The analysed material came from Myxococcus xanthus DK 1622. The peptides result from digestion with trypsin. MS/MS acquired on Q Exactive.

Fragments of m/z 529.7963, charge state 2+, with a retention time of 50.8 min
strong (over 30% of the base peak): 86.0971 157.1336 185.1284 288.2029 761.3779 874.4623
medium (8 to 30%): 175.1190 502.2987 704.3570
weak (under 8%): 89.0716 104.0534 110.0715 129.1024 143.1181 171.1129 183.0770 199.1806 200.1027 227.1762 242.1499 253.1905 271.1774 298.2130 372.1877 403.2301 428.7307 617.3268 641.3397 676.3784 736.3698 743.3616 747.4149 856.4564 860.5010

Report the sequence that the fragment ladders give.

With a charge of 2+, the precursor at m/z 529.7963 amounts to 1057.578 Da as a neutral molecule.

Beginning at water plus a proton (19.018), read the y ions from the C-terminus:
y1 175.1190: +156.1012 = R
y2 288.2029: +113.0839 = L/I
y3 403.2301: +115.0272 = D
y4 502.2987: +99.0686 = V
y5 617.3268: +115.0281 = D
y6 704.3570: +87.0302 = S
y7 761.3779: +57.0209 = G
y8 874.4623: +113.0844 = L/I
From: last y ion; to: whole peptide (MH+); difference: 184.12 = a gap, perhaps A + L/I

b ladder (N-terminus first), start = proton (1.007):
b2 185.1284: +184.1211 = a gap, perhaps A + L/I
b3 298.2130: +113.0846 = L/I

The steps fix {184.1211}LGSDVDLR, where a mass stands for residues that they leave open. Mass does not tell L from I, so L stands for either.

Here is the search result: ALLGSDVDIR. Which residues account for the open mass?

Gap 184.1211 -> AL (184.121)
Its calculated mass is 1057.577 Da, and the precursor gives 1057.578.

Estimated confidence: 0.99
Peaks accounted for: 86.0971: Imm-L/I, 143.1181: int(LG-CO), 157.1336: a2, 171.1129: int(LG), 175.1190: y1, 185.1284: b2, 199.1806: int(LL-CO), 227.1762: int(LL), 271.1774: y2-NH3, 288.2029: y2, 298.2130: b3, 372.1877: y7-H2O^2+, 403.2301: y3, 428.7307: y8-H2O^2+, 502.2987: y4, 617.3268: y5, 704.3570: y6, 743.3616: y7-H2O, 761.3779: y7, 856.4564: y8-H2O, 874.4623: y8